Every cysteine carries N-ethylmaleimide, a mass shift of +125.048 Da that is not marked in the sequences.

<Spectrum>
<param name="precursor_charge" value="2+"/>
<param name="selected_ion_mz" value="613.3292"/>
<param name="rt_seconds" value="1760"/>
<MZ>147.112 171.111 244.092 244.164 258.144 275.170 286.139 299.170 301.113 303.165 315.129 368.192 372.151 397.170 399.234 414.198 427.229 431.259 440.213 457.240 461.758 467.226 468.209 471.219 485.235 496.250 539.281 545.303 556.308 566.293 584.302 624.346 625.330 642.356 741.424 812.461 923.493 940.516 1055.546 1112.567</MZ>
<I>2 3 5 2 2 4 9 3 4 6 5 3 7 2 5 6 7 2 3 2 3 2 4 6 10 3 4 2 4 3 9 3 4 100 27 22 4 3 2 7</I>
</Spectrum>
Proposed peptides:
1. LGDQAVPNGVQK (0.99)
Elemental formula: C52H88N16O18
Calculated monoisotopic mass: 1224.6463 Da
Explained intensity: 87%
Backbone bonds with an ion: 10 of 11
Stretches of unproven order: G9-V10
Identified fragments: y1 147.112 | y2 275.170 | y4 431.259 | y5 545.303 | y6 642.356 | y7 741.424 | y8 812.461 | y9 940.516 | y10 1055.546 | y11 1112.567 | b2 171.111 | b3 286.139 | b4 414.198 | b5 485.235 | b6 584.302 | y6-NH3 625.330 | y9-NH3 923.493 | b4-NH3 397.170 | b5-H2O 467.226 | b5-NH3 468.209 | b6-H2O 566.293 | a3 258.144 | a5 457.240 | a6 556.308 | internal DQ 244.092 | internal QAV 299.170 | internal GDQ 301.113 | internal DQA 315.129 | internal VPNG 368.192 | internal GDQA 372.151 | internal PNGVQ 496.250

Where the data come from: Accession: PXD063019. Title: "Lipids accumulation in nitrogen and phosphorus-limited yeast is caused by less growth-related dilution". Species in the dataset: Yarrowia lipolytica and Rhodotorula toruloides. Sample conditions: strain: IFO0880; material: cells; method: label-free data-dependent acquisition, Orbitrap Fusion Lumos. The proteins underwent trypsin digestion. Fragmentation used: HCD.